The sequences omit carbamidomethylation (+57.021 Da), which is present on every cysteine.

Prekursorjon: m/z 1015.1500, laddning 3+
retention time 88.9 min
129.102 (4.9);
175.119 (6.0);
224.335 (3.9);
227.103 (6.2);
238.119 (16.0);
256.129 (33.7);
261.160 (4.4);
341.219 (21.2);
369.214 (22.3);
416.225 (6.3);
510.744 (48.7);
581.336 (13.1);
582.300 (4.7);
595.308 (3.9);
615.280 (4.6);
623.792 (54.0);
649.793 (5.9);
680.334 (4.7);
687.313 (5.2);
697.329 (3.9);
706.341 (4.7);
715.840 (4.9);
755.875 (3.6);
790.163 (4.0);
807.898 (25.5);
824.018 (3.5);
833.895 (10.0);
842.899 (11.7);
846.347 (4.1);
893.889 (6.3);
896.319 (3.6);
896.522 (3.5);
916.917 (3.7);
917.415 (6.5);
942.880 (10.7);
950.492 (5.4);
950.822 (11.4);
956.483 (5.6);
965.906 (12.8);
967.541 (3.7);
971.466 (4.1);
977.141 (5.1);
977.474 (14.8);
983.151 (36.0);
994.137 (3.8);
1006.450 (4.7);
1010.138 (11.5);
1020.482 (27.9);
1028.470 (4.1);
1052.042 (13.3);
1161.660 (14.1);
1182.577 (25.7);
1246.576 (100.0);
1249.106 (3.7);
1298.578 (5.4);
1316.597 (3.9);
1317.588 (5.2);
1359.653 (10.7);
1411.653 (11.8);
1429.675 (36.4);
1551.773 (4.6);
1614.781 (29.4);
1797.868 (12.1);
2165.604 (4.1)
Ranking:
#1 KDCPVSNINNSSIPSALPEPM[+15.9949]TASEAAAR (90%)
Chemical formula: C125H207N37O47S2
Monoisotopic mass: 3042.4386 Da
Precursor error: -3.4 ppm
Share of listed intensity explained: 67%
Bond coverage: 10 of 28
Protein: BMP-2-inducible protein kinase (BMP2K, Q9NSY1)
Residues: 321-349
Protein's organism: Homo sapiens
Neutral mass: 3042.428 Da
Fragment matches: 175.119 -> y1, 227.103 -> b2-NH3, 238.119 -> internal-PSA-H2O, 256.129 -> internal-PSA, 369.214 -> internal-IPSA, 510.744 -> y10++, 595.308 -> internal-PSALPE, 615.280 -> b11++, 623.792 -> y12++, 649.793 -> b12-H2O++, 680.334 -> y13++, 687.313 -> b6, 706.341 -> b13-H2O++, 715.840 -> y14++, 807.898 -> y16++, 833.895 -> b16-H2O++, 842.899 -> b16++, 956.483 -> y10-CH4SO, 1020.482 -> y10, 1028.470 -> b9, 1182.577 -> y12-CH4SO, 1246.576 -> y12, 1298.578 -> b12-H2O, 1316.597 -> b12, 1359.653 -> y13, 1411.653 -> b13-H2O, 1429.675 -> b13, 1614.781 -> y16, 1797.868 -> b17

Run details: The sample analysed here came from Homo sapiens. Sample details: strain: K562; material: nuclear fraction; extract: total protein; method: nanoLC-MS/MS Q Exactive Plus, data-dependent. The protease used was trypsin. Fragmentation = HCD.